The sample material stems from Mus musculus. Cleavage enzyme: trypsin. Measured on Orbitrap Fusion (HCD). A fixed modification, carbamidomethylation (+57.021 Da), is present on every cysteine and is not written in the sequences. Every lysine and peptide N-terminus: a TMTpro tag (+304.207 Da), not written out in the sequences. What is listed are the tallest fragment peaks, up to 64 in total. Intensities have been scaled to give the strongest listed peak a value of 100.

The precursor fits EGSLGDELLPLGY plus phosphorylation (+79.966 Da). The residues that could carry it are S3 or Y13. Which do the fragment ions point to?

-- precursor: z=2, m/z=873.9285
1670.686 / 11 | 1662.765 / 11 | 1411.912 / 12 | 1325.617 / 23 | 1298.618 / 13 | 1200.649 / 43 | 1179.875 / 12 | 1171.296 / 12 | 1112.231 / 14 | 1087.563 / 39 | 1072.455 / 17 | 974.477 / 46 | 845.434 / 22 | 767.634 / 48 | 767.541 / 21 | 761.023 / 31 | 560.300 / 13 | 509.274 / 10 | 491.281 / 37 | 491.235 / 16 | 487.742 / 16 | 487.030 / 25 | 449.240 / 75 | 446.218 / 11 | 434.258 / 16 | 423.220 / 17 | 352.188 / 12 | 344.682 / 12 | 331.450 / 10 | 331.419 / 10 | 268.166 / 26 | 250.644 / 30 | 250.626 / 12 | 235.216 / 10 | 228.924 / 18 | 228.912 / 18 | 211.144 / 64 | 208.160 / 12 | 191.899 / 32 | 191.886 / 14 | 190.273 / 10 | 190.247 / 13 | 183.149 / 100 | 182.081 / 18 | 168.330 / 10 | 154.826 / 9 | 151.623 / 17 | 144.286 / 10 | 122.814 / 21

The signal assigned to y1+ at 182.081, y4+ at 449.240 and b7+ at 1072.455 is compatible with S3 and not with Y13. The site is S3, and the peptide is written EGS(+79.97)LGDELLPLGY.

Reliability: very strong
Assignments: 449.240 = y4+ | 974.477 = b7-H3PO4+ | 1200.649 = b9-H3PO4+ | 1087.563 = b8-H3PO4+ | 491.281 = b2+ | 268.166 = PLG internal | 845.434 = b6-H3PO4+ | 182.081 = y1+ | 1072.455 = b7+ | 434.258 = b1+ | 1298.618 = b9+ | 560.300 = b3-H3PO4+ | 352.188 = y3+